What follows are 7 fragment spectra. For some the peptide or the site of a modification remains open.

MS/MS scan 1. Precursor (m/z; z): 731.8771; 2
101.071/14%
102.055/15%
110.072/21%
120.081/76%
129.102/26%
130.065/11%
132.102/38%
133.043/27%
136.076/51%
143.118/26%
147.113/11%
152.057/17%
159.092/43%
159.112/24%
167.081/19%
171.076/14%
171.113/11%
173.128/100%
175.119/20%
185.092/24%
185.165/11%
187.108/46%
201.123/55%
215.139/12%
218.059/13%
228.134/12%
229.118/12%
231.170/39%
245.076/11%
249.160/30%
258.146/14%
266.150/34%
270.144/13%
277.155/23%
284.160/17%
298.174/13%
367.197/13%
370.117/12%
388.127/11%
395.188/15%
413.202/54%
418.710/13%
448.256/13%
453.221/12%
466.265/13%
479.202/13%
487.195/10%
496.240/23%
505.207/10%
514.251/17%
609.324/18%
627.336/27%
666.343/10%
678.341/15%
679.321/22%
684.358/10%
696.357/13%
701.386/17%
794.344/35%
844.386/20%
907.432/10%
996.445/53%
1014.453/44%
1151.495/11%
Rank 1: SLPSVETLGC[+57.0215]TSVI (65%)
Interpreted peaks:
mz,ion
173.13,a2
201.12,b2
231.17,y2
132.10,y1
133.04,Imm-C(cam)
102.06,Imm-E
696.36,b7-18
466.27,b5-18
367.20,b4-18
298.17,b3

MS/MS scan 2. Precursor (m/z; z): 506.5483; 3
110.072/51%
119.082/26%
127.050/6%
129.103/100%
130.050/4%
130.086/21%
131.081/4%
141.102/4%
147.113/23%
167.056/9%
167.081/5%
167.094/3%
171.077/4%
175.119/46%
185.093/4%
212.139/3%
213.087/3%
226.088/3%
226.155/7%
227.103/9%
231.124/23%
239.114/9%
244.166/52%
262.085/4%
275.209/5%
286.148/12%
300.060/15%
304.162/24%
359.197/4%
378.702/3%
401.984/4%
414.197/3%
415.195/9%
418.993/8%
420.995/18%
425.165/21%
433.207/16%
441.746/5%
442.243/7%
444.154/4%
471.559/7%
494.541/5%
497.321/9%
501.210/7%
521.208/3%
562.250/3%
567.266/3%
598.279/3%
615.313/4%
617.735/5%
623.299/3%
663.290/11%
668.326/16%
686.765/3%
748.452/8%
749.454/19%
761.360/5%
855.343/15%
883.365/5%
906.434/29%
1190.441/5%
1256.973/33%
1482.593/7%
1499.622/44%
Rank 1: KHHLDGETEEER with a calcium ion in place of two protons (+37.947 Da) (unlocalised) (90%)
Interpreted peaks:
mz,ion
110.07,Imm-H
175.12,y1
304.16,y2
433.21,y3
855.34,b7
286.15,y2-18
663.29,y5
415.20,y3-18
617.74,y10-18(2+)
444.15,y7(2+)
562.25,y4
686.77,y11-17(2+)

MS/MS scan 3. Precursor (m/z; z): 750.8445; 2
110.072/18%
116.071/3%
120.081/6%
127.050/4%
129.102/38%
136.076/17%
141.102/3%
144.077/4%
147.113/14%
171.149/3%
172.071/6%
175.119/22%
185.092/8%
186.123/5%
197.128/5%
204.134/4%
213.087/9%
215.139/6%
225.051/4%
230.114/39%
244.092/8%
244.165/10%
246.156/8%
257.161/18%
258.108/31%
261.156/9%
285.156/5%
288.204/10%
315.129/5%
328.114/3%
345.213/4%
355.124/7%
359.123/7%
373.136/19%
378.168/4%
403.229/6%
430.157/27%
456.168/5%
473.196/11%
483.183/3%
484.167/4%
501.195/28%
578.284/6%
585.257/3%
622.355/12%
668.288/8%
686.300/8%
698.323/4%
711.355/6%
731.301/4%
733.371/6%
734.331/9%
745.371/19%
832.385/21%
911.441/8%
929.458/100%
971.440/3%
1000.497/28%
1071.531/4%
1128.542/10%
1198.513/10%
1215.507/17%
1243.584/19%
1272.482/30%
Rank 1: unknown

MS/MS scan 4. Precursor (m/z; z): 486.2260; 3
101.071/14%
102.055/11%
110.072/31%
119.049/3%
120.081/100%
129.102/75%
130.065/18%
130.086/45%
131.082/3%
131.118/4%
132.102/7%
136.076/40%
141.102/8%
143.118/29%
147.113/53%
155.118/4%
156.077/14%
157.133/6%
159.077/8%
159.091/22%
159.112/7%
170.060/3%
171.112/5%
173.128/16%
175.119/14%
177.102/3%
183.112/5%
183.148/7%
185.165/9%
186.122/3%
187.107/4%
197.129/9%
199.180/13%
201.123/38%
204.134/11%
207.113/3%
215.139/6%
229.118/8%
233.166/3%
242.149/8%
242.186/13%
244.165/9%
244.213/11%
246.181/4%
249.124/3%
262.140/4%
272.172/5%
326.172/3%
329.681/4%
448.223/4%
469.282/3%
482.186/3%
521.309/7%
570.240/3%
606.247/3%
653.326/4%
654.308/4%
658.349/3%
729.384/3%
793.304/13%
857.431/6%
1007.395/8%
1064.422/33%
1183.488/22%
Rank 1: TGALEGPEVDGFVK plus a calcium ion in place of two protons (+37.947 Da), site not determined (35%)
Interpreted peaks:
mz,ion
120.08,Imm-F
129.10,y1-18
147.11,y1
130.09,y1-17
1064.42,b11
793.30,b8
102.06,Imm-E
197.13,y3(2+)
159.08,b2
242.15,internal-GAL
1007.40,b10
246.18,y2
326.17,internal-PEV
131.08,a2

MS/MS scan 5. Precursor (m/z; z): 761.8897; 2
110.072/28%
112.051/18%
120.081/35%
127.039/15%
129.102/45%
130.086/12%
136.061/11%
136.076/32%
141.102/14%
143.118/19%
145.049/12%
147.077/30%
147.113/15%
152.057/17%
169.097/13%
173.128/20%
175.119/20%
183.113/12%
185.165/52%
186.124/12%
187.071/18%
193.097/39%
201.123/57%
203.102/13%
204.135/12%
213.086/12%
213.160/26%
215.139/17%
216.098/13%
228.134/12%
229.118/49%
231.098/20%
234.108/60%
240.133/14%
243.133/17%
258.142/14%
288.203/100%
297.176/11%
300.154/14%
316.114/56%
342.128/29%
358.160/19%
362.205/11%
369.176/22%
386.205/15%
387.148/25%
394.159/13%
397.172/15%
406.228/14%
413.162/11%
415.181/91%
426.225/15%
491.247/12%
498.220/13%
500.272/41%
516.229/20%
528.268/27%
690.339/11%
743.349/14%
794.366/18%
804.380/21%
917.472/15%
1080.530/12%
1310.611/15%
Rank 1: VITEYLNAQE[+57.0215]SAK (30%)
Interpreted peaks:
mz,ion
201.12,y2-17
185.17,a2
129.10,y1-18
136.08,Imm-Y
213.16,b2
804.38,y7
917.47,y8
147.11,y1
1310.61,y11
130.09,y1-17
1080.53,y9
491.25,y4
690.34,y6

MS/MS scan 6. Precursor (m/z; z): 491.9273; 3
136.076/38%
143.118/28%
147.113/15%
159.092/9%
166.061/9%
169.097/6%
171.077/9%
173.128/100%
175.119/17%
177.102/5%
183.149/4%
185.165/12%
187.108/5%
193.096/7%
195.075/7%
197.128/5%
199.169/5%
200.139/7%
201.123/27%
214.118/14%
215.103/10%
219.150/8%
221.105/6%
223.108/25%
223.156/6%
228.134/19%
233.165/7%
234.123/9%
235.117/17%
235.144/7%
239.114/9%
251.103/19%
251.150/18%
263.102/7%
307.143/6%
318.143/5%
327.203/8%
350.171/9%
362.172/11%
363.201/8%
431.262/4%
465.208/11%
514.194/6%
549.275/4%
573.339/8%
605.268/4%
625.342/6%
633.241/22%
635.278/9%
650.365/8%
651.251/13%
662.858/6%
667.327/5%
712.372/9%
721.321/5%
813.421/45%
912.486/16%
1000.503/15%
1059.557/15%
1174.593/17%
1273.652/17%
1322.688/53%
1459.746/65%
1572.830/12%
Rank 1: SIVDFVTSH[+57.0215]GNIK (75%)
Interpreted peaks:
mz,ion
173.13,a2
813.42,y7
201.12,b2
1273.65,y11
1174.59,y10
912.49,y8
1059.56,y9
147.11,y1
362.17,internal-VDF
712.37,y6
625.34,y5
431.26,y4

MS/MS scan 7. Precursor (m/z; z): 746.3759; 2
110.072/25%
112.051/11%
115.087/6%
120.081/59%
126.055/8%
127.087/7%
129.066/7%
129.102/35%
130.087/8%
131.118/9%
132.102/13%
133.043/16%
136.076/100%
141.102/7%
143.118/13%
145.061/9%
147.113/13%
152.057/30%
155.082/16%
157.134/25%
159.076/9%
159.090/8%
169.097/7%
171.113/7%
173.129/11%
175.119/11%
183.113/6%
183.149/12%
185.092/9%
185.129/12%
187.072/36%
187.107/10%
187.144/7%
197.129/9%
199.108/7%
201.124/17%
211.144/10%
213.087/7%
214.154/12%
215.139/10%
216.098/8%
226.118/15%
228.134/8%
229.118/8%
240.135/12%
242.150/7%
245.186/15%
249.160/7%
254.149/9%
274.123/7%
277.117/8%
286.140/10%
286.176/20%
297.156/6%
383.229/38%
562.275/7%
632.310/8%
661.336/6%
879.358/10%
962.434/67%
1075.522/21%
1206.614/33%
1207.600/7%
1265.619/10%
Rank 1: EGVPGAAGAHVDGELL (25%)
Interpreted peaks:
mz,ion
187.07,b2
1206.61,y13
110.07,Imm-H
245.19,y2
132.10,y1
286.14,b3
159.08,a2

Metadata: The sample was obtained from Mus musculus. Proteolytic enzyme: trypsin. The mass spectrometer was timsTOF. Charge deconvolution was applied to those fragments whose charge was readable.